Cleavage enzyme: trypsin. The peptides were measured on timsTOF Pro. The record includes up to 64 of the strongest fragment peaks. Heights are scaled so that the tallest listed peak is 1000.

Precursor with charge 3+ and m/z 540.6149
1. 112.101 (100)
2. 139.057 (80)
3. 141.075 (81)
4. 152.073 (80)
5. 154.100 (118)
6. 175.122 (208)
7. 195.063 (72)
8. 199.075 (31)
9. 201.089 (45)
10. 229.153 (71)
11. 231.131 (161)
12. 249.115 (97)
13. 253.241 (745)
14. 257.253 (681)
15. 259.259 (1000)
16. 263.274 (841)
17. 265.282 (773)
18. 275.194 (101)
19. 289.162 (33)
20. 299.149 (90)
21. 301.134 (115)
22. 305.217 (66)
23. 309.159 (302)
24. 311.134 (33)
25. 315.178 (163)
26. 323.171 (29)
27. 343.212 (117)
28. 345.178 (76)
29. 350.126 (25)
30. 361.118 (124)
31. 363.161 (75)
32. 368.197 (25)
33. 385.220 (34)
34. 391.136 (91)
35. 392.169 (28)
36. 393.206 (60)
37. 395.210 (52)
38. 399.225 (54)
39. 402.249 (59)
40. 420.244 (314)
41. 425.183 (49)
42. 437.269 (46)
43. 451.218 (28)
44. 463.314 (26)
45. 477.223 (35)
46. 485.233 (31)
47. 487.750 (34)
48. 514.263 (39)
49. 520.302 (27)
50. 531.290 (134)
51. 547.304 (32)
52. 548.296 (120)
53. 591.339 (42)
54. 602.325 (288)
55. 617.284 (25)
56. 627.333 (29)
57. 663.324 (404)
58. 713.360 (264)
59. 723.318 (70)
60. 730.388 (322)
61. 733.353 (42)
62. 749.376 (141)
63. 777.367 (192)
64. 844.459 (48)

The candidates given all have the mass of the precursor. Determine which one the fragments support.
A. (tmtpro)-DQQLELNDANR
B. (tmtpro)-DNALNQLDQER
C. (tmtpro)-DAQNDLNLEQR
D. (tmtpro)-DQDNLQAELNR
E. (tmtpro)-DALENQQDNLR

(D)

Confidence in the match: 0.99
Matched peaks:
m/z 663.324: b3
m/z 730.388: y6
m/z 420.244: b1
m/z 602.325: y5
m/z 713.360: y6-17
m/z 175.122: y1
m/z 777.367: b4
m/z 749.376: a4
m/z 531.290: y4
m/z 548.296: b2
m/z 305.217: intact tag
m/z 402.249: y3
m/z 514.263: y4-17
m/z 385.220: y3-17
m/z 289.162: y2
m/z 520.302: a2